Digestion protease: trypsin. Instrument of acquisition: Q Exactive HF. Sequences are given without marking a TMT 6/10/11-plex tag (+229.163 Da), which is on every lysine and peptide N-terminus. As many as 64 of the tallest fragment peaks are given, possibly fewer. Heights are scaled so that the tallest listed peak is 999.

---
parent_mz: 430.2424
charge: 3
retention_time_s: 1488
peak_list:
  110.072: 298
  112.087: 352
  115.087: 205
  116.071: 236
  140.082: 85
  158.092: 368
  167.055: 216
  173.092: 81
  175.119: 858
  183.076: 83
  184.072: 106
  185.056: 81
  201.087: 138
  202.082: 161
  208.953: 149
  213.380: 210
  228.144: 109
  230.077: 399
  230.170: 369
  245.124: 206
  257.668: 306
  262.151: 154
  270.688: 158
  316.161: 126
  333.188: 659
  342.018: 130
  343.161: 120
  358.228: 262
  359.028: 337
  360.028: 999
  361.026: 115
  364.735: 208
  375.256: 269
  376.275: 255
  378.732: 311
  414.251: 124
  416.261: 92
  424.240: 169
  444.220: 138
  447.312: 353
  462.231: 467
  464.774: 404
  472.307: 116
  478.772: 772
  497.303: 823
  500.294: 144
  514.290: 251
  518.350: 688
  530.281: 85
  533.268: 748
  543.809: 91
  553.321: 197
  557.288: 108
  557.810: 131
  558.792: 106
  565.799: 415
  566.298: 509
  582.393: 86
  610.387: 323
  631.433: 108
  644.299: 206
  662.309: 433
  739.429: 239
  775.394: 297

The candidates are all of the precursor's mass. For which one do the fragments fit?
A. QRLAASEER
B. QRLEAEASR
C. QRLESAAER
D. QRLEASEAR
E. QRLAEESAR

B, that is, QRLEAEASR. Matching the b and y ions to the spectrum gives 6 for A, 14 for B, 8 for C, 10 for D and 10 for E.

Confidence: 0.99
What each peak is:
112.087	immonium R-NH3
158.092	y1-NH3
173.092	int EA-CO
175.119	y1
183.076	int EA-H2O
201.087	int EA
230.170	whole tag
245.124	y2-NH3
257.668	b2^2
262.151	y2
316.161	y3-NH3
333.188	y3
358.228	b1
378.732	b4^2
414.251	b5^2
424.240	parent-H2O^3
444.220	y4-H2O
462.231	y4
478.772	b6^2
497.303	b2-NH3
514.290	b7^2
533.268	y5
557.810	b8^2
610.387	b3-NH3
644.299	y6-H2O
662.309	y6
739.429	b4-NH3
775.394	y7